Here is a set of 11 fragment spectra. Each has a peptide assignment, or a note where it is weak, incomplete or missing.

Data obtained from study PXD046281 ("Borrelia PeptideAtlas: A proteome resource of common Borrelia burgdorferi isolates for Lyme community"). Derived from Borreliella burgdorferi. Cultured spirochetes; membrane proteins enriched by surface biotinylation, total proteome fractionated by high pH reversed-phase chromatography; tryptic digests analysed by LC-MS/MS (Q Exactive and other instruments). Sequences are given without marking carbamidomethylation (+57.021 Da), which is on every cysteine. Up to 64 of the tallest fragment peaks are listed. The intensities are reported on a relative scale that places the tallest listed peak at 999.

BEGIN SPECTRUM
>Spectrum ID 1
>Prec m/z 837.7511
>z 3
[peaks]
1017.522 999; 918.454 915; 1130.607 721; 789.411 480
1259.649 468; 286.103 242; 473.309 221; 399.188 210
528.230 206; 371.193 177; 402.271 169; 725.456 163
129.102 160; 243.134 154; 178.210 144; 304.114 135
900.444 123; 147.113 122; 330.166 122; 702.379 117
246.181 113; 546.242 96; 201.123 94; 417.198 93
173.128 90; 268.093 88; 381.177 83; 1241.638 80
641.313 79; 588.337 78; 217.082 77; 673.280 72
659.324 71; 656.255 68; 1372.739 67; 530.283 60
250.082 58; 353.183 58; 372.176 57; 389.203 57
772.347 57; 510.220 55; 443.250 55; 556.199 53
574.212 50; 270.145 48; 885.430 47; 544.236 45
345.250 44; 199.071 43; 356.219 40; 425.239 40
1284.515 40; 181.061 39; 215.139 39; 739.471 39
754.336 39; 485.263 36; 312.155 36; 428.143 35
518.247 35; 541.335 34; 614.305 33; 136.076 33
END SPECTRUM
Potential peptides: unidentified

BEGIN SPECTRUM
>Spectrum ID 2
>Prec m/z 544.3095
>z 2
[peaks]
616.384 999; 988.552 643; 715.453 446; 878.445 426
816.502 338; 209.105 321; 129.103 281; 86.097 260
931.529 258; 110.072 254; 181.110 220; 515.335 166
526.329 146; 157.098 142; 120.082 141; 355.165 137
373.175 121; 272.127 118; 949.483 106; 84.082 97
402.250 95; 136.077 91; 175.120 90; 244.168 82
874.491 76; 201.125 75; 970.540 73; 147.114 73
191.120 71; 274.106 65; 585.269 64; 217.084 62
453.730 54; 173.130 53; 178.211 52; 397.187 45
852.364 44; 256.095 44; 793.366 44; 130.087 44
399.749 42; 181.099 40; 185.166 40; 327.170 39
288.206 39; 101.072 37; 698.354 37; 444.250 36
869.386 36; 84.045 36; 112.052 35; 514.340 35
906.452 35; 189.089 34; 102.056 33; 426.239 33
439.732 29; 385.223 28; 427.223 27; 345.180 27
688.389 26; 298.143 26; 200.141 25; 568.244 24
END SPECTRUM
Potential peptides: no peptide assigned

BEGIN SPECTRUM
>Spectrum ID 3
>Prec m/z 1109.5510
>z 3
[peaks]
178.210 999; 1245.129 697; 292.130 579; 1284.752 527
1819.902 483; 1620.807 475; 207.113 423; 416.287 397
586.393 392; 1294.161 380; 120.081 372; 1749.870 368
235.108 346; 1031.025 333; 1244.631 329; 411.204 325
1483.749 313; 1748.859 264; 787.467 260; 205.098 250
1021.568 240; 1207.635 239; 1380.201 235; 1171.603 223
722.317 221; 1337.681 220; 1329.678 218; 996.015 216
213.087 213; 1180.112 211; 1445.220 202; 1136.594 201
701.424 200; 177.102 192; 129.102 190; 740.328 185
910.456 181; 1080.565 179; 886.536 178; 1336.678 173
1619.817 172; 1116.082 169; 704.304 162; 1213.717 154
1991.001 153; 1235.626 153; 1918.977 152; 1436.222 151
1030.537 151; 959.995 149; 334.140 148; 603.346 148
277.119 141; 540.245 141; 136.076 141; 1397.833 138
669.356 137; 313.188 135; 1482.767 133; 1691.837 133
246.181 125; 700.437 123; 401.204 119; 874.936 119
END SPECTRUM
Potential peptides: {"SFGFETAVEQAVAAVAGAHFEAN(deam)SAYNGIGLVK": "75%", "SFGFETAVEQAVAAVAGAHFEANSAYN(deam)GIGLVK": "20%"}
Ions assigned (first sequence): 246.18: y2 | 416.29: y4 | 586.39: y6 | 700.44: y7 | 1021.57: y10 | 1136.59: y11 | 1207.64: y12 | 1336.68: y13 | 1483.75: y14 | 1620.81: y15 | 1691.84: y16 | 1748.86: y17 | 874.94: y17^2+ | 1819.90: y18 | 910.46: y18^2+ | 1918.98: y19 | 960.00: y19^2+ | 1031.03: y21^2+ | 1080.57: y22^2+ | 1116.08: y23^2+ | 1180.11: y24^2+ | 1244.63: y25^2+ | 1294.16: y26^2+ | 1329.68: y27^2+ | 1380.20: y28^2+ | 235.11: b2 | 292.13: b3 | 740.33: b7 | 129.10: y1-18 | 1171.60: y24-17^2+ | 1235.63: y25-18^2+ | 1436.22: y29-17^2+ | 722.32: b7-18 | 207.11: a2 | 177.10: internal FG-28 | 205.10: internal FG | 277.12: internal FE | 313.19: internal AVAA | 334.14: internal GFE | 401.20: internal ETAV | 120.08: Imm-F | 136.08: Imm-Y | 1245.13: y25^2+ isotope | 1337.68: y13 isotope | 1749.87: y17 isotope

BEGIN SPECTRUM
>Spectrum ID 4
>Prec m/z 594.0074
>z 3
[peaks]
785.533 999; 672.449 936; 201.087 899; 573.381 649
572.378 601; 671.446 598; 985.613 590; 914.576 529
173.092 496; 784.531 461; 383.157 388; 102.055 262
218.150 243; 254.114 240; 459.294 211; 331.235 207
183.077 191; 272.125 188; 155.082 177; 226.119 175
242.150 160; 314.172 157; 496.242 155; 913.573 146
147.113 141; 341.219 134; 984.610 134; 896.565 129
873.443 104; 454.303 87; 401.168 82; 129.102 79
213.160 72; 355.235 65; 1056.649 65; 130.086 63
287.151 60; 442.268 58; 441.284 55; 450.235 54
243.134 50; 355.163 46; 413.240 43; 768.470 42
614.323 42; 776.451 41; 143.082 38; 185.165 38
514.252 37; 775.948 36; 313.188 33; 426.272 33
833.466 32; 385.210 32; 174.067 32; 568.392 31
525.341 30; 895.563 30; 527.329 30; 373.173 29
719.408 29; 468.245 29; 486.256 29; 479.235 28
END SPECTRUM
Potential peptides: unidentified

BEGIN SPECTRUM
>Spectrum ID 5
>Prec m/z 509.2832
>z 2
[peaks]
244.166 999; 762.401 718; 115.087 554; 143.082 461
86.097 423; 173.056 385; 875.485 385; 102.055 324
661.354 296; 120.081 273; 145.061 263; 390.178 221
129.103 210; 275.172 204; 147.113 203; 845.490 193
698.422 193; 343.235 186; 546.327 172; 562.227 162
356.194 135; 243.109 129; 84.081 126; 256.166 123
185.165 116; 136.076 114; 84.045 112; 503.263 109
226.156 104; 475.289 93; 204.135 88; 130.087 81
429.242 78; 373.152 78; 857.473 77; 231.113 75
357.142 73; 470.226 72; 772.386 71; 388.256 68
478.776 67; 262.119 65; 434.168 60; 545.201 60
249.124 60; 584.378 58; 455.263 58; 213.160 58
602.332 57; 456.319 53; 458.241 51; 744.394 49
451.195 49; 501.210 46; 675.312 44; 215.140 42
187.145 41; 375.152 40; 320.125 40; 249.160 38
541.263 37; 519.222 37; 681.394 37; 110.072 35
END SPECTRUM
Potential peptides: {"(ac)-VLTDASIAGK picked at isotope +1": "90%"}
Cleavages seen: 9 of 9 | Residues whose order the peaks leave open: none
Ions assigned: 147.11: y1 | 204.14: y2 | 275.17: y3 | 388.26: y4 | 475.29: y5 | 546.33: y6 | 661.35: y7 | 762.40: y8 | 875.49: y9 | 129.10: y1-18 | 130.09: y1-17 | 744.39: y8-18 | 857.47: y9-18 | 429.24: y9-18^2+ | 375.15: internal TDAS | 84.08: Imm-K-17 | 86.10: Imm-L/I

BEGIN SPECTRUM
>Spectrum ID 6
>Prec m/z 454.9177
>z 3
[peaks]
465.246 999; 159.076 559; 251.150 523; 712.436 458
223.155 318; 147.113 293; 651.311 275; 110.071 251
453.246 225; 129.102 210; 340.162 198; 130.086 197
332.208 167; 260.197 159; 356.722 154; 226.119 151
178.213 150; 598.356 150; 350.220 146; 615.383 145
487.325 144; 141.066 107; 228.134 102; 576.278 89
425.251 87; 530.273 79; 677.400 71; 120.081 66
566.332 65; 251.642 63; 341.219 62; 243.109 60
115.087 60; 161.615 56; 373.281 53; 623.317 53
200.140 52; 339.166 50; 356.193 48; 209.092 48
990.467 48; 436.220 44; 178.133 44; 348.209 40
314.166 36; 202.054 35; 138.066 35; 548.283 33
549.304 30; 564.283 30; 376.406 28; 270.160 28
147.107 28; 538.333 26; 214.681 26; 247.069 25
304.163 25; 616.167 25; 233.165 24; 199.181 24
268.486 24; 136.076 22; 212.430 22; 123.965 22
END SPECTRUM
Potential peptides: {"KNKN(deam)FDQNLLK": "75%", "KN(deam)KNFDQNLLK": "20%"}
Ions assigned (first sequence): 147.11: y1 | 260.20: y2 | 373.28: y3 | 487.33: y4 | 615.38: y5 | 990.47: b8 | 129.10: y1-18 | 130.09: y1-17 | 598.36: y5-17 | 226.12: b2-17 | 120.08: Imm-F

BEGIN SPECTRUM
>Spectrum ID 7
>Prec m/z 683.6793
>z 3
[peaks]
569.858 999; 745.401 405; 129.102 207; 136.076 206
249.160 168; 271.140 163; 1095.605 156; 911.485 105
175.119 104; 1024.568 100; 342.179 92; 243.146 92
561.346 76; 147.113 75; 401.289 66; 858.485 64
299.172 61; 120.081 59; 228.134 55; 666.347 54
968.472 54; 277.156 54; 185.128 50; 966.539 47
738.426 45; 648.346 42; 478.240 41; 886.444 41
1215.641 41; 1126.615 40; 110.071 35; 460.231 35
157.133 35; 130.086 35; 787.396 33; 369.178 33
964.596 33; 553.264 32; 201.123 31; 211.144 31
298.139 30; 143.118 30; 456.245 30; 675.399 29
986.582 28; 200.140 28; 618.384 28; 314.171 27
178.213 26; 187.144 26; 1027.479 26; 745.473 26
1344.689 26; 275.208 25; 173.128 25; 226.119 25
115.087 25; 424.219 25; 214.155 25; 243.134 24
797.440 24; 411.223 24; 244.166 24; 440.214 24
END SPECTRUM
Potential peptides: {"IYAQNNENDKLPGIW(ox)TR picked at isotope +1": "85%"}
Cleavages seen: 9 of 16 | Residues whose order the peaks leave open: I1-Y2, A3-N6, N8-D9, G13-I14, W15-T16
Ions assigned: 175.12: y1 | 478.24: y3 | 648.35: y5 | 745.40: y6 | 858.49: y7 | 986.58: y8 | 1215.64: y10 | 1344.69: y11 | 886.44: y15^2+ | 277.16: b2 | 460.23: y3-18 | 249.16: a2 | 136.08: Imm-Y

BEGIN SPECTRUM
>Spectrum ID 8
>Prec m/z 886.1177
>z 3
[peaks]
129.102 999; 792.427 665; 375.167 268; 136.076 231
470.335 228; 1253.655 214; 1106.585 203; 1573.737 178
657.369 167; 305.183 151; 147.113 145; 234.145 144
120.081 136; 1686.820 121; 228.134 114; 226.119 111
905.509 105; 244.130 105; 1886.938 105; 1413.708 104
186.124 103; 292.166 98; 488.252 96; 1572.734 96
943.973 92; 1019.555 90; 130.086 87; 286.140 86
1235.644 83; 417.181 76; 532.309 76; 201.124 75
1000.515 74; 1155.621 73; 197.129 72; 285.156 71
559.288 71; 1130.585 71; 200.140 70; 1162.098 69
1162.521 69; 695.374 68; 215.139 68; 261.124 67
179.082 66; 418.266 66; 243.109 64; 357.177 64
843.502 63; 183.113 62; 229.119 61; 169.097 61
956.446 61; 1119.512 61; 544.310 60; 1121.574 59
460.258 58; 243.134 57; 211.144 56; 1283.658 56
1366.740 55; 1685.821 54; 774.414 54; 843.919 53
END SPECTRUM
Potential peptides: {"(ac)-YKN(deam)ENQNIDKIFSNLPYNIASK": "35%", "(ac)-YKNENQN(deam)IDKIFSNLPYNIASK": "25%", "(ac)-YKNEN(deam)QNIDKIFSNLPYNIASK": "25%", "(ac)-YKNENQNIDKIFSNLPYNIASK picked at isotope +1": "10%"}
Ions assigned (first sequence): 147.11: y1 | 234.15: y2 | 305.18: y3 | 418.27: y4 | 532.31: y5 | 695.37: y6 | 792.43: y7 | 905.51: y8 | 1019.56: y9 | 1106.59: y10 | 1253.66: y11 | 1366.74: y12 | 129.10: y1-18 | 130.09: y1-17 | 201.12: y4-17^2+ | 774.41: y7-18 | 1235.64: y11-18 | 375.17: internal PYN | 488.25: internal NLPY | 559.29: internal PYNIA | 120.08: Imm-F | 136.08: Imm-Y

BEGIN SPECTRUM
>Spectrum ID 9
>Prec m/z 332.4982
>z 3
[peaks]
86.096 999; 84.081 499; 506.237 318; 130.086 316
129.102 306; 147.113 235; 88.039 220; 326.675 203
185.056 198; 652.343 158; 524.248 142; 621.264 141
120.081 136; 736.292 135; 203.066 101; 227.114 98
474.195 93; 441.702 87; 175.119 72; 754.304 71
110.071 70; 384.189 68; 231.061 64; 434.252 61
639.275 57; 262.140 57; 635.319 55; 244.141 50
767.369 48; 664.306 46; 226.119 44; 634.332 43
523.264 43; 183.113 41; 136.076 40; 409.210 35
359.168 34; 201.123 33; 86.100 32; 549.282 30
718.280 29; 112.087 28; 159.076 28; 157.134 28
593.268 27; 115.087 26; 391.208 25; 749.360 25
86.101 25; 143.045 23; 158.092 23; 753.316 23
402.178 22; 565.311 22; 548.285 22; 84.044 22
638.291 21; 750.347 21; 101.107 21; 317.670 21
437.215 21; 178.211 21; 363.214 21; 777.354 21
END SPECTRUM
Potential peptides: {"IN(deam)N(deam)KN(deam)SFR": "99%"}
Cleavages seen: 5 of 7 | Residues whose order the peaks leave open: N5-F7
Ions assigned: 175.12: y1 | 524.25: y4 | 652.34: y5 | 326.68: y5^2+ | 767.37: y6 | 384.19: y6^2+ | 441.70: y7^2+ | 158.09: y1-17 | 391.21: y3-18 | 506.24: y4-18 | 634.33: y5-18 | 635.32: y5-17 | 317.67: y5-18^2+ | 749.36: y6-18 | 750.35: y6-17 | 402.18: b7-18^2+ | 201.12: a2 | 185.06: internal N(deam)S-18 | 203.07: internal N(deam)S | 231.06: internal N(deam)N(deam) | 84.08: Imm-K-17 | 86.10: Imm-L/I | 101.11: Imm-K | 112.09: Imm-R-17 | 120.08: Imm-F

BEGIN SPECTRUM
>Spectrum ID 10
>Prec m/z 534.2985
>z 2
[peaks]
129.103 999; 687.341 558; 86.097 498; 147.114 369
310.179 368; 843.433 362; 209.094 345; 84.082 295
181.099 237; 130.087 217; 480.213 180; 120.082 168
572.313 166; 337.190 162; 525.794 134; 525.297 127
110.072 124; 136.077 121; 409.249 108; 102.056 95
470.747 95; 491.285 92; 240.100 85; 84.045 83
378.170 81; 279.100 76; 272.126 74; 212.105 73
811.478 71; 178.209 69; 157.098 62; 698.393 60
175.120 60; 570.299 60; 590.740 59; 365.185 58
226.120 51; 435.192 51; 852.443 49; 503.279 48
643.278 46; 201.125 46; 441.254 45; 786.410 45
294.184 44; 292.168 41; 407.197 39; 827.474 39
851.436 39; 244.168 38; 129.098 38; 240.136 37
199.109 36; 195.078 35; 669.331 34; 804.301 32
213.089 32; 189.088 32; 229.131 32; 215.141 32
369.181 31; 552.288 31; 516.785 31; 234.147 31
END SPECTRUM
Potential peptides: none found

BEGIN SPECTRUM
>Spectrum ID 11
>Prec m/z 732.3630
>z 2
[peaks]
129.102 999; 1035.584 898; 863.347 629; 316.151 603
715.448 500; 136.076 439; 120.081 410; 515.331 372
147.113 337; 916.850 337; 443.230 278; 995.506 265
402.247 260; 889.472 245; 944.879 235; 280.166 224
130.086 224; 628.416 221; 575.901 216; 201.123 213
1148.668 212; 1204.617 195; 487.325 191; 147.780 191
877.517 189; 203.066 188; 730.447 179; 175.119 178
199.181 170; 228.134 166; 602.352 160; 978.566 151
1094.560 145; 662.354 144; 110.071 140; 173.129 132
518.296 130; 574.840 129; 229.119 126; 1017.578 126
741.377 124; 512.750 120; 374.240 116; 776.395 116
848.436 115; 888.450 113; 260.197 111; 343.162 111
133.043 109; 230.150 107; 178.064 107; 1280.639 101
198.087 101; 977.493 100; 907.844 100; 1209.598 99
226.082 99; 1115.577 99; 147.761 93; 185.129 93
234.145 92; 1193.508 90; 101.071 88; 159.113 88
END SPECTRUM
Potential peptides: unidentified